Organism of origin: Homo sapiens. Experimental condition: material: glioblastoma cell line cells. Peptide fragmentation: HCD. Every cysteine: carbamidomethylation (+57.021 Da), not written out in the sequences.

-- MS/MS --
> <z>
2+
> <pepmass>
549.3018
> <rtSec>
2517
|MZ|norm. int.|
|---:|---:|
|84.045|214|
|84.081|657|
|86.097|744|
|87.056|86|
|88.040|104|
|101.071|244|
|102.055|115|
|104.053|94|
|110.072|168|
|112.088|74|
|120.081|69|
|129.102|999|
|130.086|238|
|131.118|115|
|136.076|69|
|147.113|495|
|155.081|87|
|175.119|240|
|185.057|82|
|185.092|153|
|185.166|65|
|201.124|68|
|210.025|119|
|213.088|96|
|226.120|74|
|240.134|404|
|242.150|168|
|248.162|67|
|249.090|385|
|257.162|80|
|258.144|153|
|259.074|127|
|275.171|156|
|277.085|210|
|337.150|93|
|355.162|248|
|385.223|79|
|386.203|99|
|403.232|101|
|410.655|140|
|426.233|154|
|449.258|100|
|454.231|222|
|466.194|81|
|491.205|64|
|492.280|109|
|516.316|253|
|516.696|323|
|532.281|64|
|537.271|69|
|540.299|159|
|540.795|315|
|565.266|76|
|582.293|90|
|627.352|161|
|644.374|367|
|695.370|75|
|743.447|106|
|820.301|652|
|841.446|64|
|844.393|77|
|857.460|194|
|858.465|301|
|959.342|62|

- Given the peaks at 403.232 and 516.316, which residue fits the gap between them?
  The residue mass of leucine or isoleucine (L/I) is 113.084, which matches the gap of 113.084.

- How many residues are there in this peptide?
  9 residues.

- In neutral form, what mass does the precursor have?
  Applying (m/z − 1.00728) × 2 yields 1096.589 Da.

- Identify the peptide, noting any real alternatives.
  (pyro)-QKDVQLQQK
Certainty: confident, 99%

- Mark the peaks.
  147.113 is y1; 275.171 is y2; 403.232 is y3; 516.316 is y4; 644.374 is y5; 743.447 is y6; 858.465 is y7; 240.134 is b2; 355.162 is b3; 454.231 is b4; 582.293 is b5; 695.370 is b6; 129.102 is y1-H2O; 130.086 is y1-NH3; 257.162 is y2-H2O; 258.144 is y2-NH3; 385.223 is y3-H2O; 386.203 is y3-NH3; 627.352 is y5-NH3; 841.446 is y7-NH3; 337.150 is b3-H2O; 565.266 is b5-NH3; 84.045 is a1; 426.233 is a4; 540.299 is precursor-H2O++; 540.795 is precursor-NH3++; 242.150 is internal-QL; 84.081 is Imm-K-NH3; 86.097 is Imm-L/I; 88.040 is Imm-D; 101.071 is Imm-Q